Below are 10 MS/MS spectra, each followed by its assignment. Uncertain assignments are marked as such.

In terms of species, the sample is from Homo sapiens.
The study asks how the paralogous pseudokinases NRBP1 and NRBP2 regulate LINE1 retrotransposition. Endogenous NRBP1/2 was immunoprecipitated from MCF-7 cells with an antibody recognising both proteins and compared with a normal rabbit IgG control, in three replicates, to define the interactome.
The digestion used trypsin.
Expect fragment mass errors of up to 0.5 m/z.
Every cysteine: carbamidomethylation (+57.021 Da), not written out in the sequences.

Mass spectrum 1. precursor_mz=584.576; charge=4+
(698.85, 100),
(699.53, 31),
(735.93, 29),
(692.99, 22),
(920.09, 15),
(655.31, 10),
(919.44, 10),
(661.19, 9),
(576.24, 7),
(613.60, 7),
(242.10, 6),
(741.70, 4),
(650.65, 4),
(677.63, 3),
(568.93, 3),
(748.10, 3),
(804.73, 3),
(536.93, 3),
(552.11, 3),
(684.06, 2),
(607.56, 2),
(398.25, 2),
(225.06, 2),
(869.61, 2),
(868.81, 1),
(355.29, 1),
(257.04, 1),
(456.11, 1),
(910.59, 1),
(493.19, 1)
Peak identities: y12++ (748.10), y13++ +I (804.73), y13+++ (536.93), y15++ +TE (919.44), y15+++ (613.60), y16+++ +E(me) (661.19), y17+++ +L (698.85), y18+++ +Q (741.70), b2 +LQ (242.10), y16-H2O+++ (655.31), y17-H2O+++ (692.99), b10-H2O++ (568.93)
Potential peptides:
* LQLE(me)TEIEALKEELLFM(ox)KK 0.70
* LQLETE(me)IEALKEELLFM(ox)KK 0.10
* another sequence or form 0.20

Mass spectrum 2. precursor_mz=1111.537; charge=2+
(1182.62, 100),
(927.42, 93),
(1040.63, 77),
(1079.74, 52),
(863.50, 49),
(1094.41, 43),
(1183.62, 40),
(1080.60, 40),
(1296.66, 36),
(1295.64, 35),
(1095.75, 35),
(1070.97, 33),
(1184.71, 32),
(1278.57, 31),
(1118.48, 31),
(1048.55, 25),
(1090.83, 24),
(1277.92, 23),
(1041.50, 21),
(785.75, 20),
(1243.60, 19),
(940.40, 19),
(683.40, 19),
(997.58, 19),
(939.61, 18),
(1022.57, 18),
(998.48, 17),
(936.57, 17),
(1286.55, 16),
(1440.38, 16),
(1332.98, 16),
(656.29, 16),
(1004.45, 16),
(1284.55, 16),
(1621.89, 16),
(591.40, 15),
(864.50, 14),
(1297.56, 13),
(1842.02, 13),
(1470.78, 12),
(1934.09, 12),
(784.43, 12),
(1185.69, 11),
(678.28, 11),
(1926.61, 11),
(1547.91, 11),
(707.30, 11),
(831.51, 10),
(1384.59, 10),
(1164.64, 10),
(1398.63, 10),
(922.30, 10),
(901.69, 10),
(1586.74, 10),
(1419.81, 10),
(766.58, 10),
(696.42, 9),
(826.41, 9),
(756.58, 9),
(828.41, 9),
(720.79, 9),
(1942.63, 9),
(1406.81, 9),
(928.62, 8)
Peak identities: y8 (927.42), y11 +PSA (1182.62), b9 (826.41), b10 +L (939.61), b11 +T (1040.63), b14 +PSA (1295.64), b20 (1934.09), y11-H2O (1164.64), b11-H2O (1022.57), y8 M+1 (928.62), b11 M+1 (1041.50), y11 M+1 (1183.62), b14 M+1 (1296.66)
Potential peptides:
* AHASPFSGALTPSAPP(ox)GPE(me)MNR 0.20
* AHASPFSGALTPSAPPGPE(me)M(ox)NR 0.15
* another sequence or form 0.65

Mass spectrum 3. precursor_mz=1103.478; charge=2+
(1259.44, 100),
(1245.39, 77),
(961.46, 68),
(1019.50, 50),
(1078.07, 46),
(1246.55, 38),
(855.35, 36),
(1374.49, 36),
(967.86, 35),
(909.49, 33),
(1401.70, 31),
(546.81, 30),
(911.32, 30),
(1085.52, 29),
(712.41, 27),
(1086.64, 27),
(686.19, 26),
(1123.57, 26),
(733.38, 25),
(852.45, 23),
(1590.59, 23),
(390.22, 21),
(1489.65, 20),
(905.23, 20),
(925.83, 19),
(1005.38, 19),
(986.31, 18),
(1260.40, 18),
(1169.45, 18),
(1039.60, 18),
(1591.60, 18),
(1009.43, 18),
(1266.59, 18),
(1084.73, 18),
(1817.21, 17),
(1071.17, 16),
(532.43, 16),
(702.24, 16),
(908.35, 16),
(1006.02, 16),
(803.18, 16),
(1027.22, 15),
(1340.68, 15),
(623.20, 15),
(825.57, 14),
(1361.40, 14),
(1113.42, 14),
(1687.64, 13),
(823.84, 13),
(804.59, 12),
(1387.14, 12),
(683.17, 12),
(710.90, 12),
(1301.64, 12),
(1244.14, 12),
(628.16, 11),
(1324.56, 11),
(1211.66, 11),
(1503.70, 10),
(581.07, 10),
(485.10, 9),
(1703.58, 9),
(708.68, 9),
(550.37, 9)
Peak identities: no ion series assigned
Potential peptides: no confident match

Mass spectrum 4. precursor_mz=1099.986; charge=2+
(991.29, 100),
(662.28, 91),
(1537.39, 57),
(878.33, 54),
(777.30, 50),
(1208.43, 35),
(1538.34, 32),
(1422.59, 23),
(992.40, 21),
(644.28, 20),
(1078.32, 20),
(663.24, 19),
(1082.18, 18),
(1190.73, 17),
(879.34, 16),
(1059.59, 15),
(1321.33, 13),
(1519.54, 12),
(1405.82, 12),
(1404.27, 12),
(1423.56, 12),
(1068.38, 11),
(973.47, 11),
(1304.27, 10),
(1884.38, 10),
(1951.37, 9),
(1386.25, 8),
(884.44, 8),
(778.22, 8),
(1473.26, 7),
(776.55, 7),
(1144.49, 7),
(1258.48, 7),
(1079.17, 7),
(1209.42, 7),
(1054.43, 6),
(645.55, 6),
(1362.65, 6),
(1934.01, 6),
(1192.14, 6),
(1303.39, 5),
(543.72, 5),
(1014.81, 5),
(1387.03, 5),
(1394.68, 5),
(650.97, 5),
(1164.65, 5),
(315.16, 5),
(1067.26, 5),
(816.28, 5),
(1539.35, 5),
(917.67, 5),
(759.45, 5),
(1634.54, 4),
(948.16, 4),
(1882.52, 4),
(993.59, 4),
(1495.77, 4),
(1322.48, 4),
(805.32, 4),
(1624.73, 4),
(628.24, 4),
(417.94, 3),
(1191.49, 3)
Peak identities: y6 (662.28), y7 +D (777.30), y8 +T (878.33), y9 +L (991.29), y17++ (1014.81), b10 (1208.43), b12 +LT (1422.59), b14 +DP (1634.54), y6-H2O (644.28), y9-H2O (973.47), y10-H2O++ (543.72), b8-H2O (948.16), b9-NH3 (1078.32), b11-H2O (1303.39), b13-H2O (1519.54), a12 (1394.68), y6 M+1 (663.24), y7 M+1 (778.22), y8 M+1 (879.34), y9 M+1 (992.40), b9-NH3 M+1 (1079.17), b10 M+1 (1209.42), b12 M+1 (1423.56)
Potential peptides:
* GLFDE(me)EM(ox)NEILTDPSDDTK 0.10
* GLFDEE(me)M(ox)NEILTDPSDDTK 0.10
* GLFDEEM(ox)NE(me)ILTDPSDDTK 0.10
* another sequence or form 0.70

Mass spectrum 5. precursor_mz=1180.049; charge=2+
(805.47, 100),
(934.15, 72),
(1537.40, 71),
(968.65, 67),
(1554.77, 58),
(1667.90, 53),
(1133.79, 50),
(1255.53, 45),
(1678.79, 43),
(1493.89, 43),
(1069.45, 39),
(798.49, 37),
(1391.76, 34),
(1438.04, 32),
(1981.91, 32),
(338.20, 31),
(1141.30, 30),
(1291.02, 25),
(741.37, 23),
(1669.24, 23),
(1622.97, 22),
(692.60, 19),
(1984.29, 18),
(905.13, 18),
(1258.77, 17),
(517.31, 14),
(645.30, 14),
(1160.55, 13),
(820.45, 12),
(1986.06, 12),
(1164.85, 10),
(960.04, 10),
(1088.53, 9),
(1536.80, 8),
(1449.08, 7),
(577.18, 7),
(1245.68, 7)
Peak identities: y5 (692.60), y7 +YL (968.65), y8 +T (1069.45), y15++ (934.15), y16 +D (1981.91), b12 (1391.76), b14 +YL (1667.90), y9-H2O (1164.85), b10-NH3 (1160.55), y6 or b7 (805.47), y12 or b13 (1554.77)
Potential peptides:
* (+26)-GFFDPNTEENLTYLQLM(ox)ER 0.35
* another sequence or form 0.65

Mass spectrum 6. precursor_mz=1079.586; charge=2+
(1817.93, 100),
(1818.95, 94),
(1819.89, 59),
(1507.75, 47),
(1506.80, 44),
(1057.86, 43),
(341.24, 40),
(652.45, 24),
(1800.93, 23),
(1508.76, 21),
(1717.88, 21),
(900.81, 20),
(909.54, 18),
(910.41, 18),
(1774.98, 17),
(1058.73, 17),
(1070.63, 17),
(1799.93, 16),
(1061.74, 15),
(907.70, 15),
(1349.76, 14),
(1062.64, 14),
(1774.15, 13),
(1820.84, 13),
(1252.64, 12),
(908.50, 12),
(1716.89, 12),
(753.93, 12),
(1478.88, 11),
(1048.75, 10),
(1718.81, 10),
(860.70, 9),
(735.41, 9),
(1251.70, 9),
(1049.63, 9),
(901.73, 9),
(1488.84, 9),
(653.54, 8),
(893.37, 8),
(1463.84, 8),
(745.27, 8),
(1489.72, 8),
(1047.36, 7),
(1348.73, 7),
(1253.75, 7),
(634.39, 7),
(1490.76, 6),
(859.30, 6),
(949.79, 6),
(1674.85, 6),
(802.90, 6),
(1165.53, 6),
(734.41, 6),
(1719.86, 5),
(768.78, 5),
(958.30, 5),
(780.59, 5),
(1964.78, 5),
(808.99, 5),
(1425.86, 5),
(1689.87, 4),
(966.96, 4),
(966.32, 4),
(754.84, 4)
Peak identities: y3 +PPK (341.24), y6 +PLT (652.45), y13 (1251.70), b13 (1348.73), b15 +GT (1506.80), b15++ (753.93), b17 +PL (1716.89), b18 +T (1817.93), b18++ (909.54), y6-H2O (634.39), y7-H2O (735.41), y17-NH3 (1689.87), b15-H2O (1488.84), b18-H2O (1799.93), b18-NH3 (1800.93), p-H2O++ (1070.63), y6 M+1 (653.54), b15 M+1 (1507.75), b18 M+1 (1818.95)
Potential peptides:
* RPPTPAPW(kyn)PSSGLGTPLTPPK 0.35
* another sequence or form 0.65

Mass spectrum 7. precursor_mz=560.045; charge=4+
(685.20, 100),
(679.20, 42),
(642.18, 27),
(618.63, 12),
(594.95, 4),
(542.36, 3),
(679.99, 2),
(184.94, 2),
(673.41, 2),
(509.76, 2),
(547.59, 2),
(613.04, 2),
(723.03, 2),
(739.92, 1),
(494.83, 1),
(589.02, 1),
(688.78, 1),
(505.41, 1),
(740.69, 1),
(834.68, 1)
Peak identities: y15+++ (618.63), y16+++ +A (642.18), b2 +AL (184.94), y17-H2O+++ (679.20), a6 (542.36), y10++ or y17+++ (685.20)
Potential peptides:
* ALEAANGELEVKIRDW(kyn)YQK 0.70
* another sequence or form 0.30

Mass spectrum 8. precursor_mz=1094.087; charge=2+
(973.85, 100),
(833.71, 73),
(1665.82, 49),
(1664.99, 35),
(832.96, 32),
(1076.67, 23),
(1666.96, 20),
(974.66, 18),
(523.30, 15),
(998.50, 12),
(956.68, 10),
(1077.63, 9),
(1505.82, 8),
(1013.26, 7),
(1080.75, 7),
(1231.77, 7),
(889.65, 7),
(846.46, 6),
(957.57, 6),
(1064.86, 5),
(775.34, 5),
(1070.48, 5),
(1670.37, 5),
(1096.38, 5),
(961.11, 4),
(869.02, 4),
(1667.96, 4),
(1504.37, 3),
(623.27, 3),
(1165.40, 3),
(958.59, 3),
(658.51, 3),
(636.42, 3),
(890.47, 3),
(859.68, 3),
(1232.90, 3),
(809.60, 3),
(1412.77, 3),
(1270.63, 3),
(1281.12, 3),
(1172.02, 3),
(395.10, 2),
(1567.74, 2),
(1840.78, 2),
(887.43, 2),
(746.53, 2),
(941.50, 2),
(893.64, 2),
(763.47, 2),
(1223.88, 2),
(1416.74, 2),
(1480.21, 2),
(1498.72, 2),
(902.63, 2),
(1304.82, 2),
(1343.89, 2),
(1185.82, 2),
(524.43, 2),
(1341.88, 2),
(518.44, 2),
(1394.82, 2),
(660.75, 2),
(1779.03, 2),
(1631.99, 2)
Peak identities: y7 (859.68), y8 +P (956.68), y11 +QSV (1270.63), y12 +A (1341.88), y14 +PE (1567.74), y15 +P (1664.99), y15++ (832.96), y18++ +PAL (973.85), b5 (523.30), b8 +PPE (846.46), b12 (1231.77), b5 M+1 (524.43), y8 M+1 (957.57), b12 M+1 (1232.90)
Potential peptides:
* LQPALPPEAQSVPELE(me)EVAR 0.10
* LQPALPPEAQSVPE(me)LEEVAR 0.10
* LQPALPPEAQSVPELEE(me)VAR 0.10
* another sequence or form 0.70

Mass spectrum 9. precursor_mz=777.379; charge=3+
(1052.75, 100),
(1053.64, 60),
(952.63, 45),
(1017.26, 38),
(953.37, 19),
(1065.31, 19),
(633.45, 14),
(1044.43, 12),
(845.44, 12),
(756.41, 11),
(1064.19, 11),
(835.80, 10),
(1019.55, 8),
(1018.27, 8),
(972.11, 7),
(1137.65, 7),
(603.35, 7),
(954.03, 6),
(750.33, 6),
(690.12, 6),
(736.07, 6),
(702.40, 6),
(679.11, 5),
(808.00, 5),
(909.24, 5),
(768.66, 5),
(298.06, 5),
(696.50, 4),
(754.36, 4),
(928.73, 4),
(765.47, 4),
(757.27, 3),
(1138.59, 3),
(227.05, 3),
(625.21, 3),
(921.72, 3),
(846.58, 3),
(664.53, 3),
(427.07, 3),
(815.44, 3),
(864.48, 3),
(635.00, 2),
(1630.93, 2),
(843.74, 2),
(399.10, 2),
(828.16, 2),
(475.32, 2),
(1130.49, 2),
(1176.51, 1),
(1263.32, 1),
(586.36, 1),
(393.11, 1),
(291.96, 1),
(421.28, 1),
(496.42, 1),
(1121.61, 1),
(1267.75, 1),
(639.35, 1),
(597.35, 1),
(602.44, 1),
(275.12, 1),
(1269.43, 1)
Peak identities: y5 (475.32), y6 +Q (603.35), y8 +EL (845.44), y10 +YE (1137.65), y11++ +K (633.45), y12++ +I (690.12), y14++ +YQ (835.80), y15++ +M(ox) (909.24), y16++ +S (952.63), y17++ +E (1017.26), y18++ +A (1052.75), b2 +(+26)-AE (227.05), b3 +A (298.06), b4 +E (427.07), b9 (1065.31), b11++ +KY (679.11), b13++ +EE (808.00), b14++ +L (864.48), b15++ +Q (928.73), b16++ +S (972.11), b18++ +LA (1064.19), y18-NH3++ (1044.43), b17-H2O++ (1019.55), y8 M+1 (846.58), y10 M+1 (1138.59)
Potential peptides:
* (+26)-AEAESM(ox)YQIKYEELQSLAGK 0.85
* another sequence or form 0.15
Bonds covered: 15 of 19
Protein's organism: Homo sapiens

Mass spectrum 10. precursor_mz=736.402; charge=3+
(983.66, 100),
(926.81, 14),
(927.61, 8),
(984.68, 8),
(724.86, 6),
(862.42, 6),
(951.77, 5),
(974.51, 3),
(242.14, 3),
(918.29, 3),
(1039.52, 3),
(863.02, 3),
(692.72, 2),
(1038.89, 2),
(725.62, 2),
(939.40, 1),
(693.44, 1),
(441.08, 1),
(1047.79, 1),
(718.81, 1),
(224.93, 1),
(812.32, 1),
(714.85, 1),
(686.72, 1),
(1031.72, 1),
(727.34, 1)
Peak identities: y14++ (862.42), y15++ +E (926.81), y16++ +L (983.66), b2 +LQ (242.14), y16-H2O++ (974.51)
Potential peptides:
* LQLETEIEALKE(me)ELLFM(ox)K 0.15
* LQLETEIEALKEE(me)LLFM(ox)K 0.15
* another sequence or form 0.70